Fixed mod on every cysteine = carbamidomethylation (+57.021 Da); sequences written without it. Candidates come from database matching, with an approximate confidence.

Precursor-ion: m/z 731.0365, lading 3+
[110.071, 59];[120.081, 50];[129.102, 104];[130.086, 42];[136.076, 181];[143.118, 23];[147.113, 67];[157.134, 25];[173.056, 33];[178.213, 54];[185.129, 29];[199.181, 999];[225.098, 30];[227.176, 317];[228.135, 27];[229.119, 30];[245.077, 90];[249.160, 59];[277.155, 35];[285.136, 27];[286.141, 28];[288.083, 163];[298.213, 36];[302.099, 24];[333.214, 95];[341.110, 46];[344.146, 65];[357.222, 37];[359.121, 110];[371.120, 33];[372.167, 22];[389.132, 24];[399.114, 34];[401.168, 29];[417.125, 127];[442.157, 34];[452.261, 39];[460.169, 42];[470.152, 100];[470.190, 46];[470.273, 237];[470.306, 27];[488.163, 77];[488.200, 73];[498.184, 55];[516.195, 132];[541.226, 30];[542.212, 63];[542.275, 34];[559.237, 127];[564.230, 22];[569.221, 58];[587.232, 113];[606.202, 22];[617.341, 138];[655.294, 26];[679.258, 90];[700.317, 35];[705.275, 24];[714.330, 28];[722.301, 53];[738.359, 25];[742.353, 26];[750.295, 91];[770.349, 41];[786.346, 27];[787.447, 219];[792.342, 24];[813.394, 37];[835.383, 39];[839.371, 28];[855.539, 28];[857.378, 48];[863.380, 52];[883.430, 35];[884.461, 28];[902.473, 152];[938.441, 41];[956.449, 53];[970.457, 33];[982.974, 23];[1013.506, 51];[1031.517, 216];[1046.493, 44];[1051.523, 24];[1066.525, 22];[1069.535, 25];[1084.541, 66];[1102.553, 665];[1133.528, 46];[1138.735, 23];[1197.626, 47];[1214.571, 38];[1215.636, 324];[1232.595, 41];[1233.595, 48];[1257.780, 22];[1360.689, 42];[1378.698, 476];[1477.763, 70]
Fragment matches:
- 147.113: y1 +K
- 333.214: y3 +SV
- 617.341: y5 +FH
- 787.447: y7 +GL
- 902.473: y8 +D
- 1031.517: y9 +E
- 1102.553: y10 +A
- 1215.636: y11 +I
- 1378.698: y12 +Y
- 1477.763: y13 +V
- 982.974: y18^2
- 227.176: b2 +LI
- 298.213: b3 +A
- 714.330: b7
- 813.394: b8 +V
- 129.102: y1-H2O
- 130.086: y1-NH3
- 452.261: y4-H2O
- 884.461: y8-H2O
- 1013.506: y9-H2O
- 1084.541: y10-H2O
- 1197.626: y11-H2O
- 1360.689: y12-H2O
- 938.441: y17-H2O^2
- 199.181: a2
- 157.134: internal IA-CO
- 173.056: internal N(+0.98)G
- 185.129: internal IA
- 225.098: internal HS
- 229.119: internal EV
- 245.077: internal DE
- 249.160: internal YI-CO
- 277.155: internal YI
- 285.136: internal FH
- 286.141: internal DGL
- 288.083: internal N(+0.98)GD
- 302.099: internal GDE
- 344.146: internal DEV
- 359.121: internal AN(+0.98)GD
- 372.167: internal FHS
- 401.168: internal GDEV
- 417.125: internal N(+0.98)GDE
- 110.071: immonium H
- 120.081: immonium F
- 136.076: immonium Y
Interpretation: LIAN(+0.98)GDEVYIAEDGLFHSVK, probability 99%
Mods: deamidation on N4
Formula: C99H151N23O33
Theoretical neutral mass: 2190.0845 Da
Intensity explained: 67%
Neutral mass: 2190.088 Da

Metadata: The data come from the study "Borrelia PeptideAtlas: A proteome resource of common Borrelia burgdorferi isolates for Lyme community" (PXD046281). The sample was sourced from Borreliella burgdorferi. Sample conditions: run type: fraction series; strain: B31-5A4; extract: total proteome, high pH reversed-phase fractionation; fraction: fraction 13.